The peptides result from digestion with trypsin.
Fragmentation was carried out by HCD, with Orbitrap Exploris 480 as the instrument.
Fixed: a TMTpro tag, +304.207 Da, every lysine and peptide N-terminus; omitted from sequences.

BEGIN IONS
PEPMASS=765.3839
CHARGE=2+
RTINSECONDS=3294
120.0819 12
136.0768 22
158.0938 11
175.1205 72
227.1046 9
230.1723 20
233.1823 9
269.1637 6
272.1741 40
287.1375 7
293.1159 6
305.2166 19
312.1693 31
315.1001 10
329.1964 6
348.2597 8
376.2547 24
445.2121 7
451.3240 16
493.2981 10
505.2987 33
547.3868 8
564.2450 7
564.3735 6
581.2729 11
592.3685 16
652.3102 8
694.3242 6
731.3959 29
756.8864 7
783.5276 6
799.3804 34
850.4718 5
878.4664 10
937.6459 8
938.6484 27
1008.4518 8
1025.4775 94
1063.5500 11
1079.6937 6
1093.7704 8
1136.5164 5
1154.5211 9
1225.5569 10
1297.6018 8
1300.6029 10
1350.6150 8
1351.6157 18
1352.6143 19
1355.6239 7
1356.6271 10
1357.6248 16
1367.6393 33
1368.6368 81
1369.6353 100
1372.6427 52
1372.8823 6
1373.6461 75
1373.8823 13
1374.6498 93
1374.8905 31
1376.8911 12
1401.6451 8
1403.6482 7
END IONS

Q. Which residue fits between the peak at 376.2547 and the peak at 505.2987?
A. For a gap of 129.0440, the match is glutamate (E), with residue mass 129.0426.

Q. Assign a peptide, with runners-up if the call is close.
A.
* AEPEFAGGYER (very likely)

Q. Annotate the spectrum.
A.
y9 1025.4775
y1 175.1205
y7 799.3804
b2 505.2987
b4 731.3959
b1 376.2547
imm(Y) 136.0768
intact tag 305.2166
imm(F) 120.0819
y1-NH3 158.0938
b8 1063.5500
y5 581.2729
b5 878.4664
y10 1154.5211
y9-NH3 1008.4518
y6 652.3102
a1 348.2597
int(PEFA) 445.2121
y2-NH3 287.1375
y5-NH3 564.2450
a5 850.4718
y10-H2O 1136.5164

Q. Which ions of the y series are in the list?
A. y1, y5, y6, y7, y9 and y10.

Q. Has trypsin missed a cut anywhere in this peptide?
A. Zero missed sites.

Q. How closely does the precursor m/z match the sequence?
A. The error is +3.3 ppm, given a calculated m/z of 765.3814.